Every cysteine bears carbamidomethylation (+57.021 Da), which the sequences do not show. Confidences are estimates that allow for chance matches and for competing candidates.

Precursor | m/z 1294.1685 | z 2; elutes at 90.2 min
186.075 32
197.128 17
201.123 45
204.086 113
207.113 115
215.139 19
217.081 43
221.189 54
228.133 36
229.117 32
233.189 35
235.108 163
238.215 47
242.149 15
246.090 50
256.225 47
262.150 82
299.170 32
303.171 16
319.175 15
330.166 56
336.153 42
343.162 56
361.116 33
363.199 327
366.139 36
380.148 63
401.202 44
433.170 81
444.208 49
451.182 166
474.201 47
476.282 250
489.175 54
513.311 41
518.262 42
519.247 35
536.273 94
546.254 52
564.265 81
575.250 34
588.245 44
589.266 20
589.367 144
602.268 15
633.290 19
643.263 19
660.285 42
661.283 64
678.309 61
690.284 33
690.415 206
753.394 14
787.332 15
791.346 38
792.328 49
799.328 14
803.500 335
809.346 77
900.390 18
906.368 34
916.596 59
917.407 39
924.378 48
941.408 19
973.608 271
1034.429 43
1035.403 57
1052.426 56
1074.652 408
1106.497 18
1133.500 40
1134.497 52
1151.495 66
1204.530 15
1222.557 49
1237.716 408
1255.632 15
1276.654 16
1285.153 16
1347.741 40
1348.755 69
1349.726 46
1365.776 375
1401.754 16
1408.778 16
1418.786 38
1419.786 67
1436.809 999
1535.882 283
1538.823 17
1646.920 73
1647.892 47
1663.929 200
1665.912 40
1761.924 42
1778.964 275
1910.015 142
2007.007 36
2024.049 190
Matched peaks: 197.128 is int. LT-18 | 201.123 is int. DI-28 | 207.113 is a2 | 215.139 is int. LT | 217.081 is int. TD | 228.133 is int. IN | 229.117 is int. DI | 235.108 is b2 | 246.090 is int. NM | 262.150 is y2 | 299.170 is int. QVA | 330.166 is int. TDI | 336.153 is b3 | 343.162 is int. DIN | 361.116 is int. NMD | 363.199 is y3 | 380.148 is int. YTD | 433.170 is b4-18 | 444.208 is int. TDIN | 451.182 is b4 | 474.201 is int. DINM | 476.282 is y4 | 489.175 is int. NMDQ | 536.273 is a5 | 546.254 is b5-18 | 564.265 is b5 | 589.367 is y5 | 661.283 is b6-17 | 678.309 is b6 | 690.415 is y6 | 791.346 is b7-18 | 792.328 is b7-17 | 803.500 is y7 | 809.346 is b7 | 906.368 is b8-18 | 924.378 is b8 | 973.608 is y9 | 1034.429 is b9-18 | 1035.403 is b9-17 | 1052.426 is b9 | 1074.652 is y10 | 1133.500 is b10-18 | 1134.497 is b10-18 13C | 1151.495 is b10 | 1204.530 is b11-18 | 1237.716 is y11 | 1285.153 is parent-18^2 | 1348.755 is y12-17 | 1365.776 is y12 | 1419.786 is y13-17 | 1436.809 is y13 | 1535.882 is y14 | 1646.920 is y15-17 | 1663.929 is y15 | 1761.924 is y16-17 | 1778.964 is y16 | 1910.015 is y17 | 2007.007 is y18-17 | 2024.049 is y18
Likeliest peptide: AYTDINMDQVAQYTGILTLITSR
P(correct): 90%
Modified residues: none
Molecular formula: C113H183N29O38S
Calculated monoisotopic mass: 2586.3000 Da
Share of listed intensity explained: 85%
Neutral mass: 2586.322 Da

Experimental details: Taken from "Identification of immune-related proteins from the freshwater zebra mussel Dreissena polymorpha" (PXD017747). The biological material was derived from Dreissena polymorpha. The digest was prepared with trypsin. The instrument used was Q Exactive HF.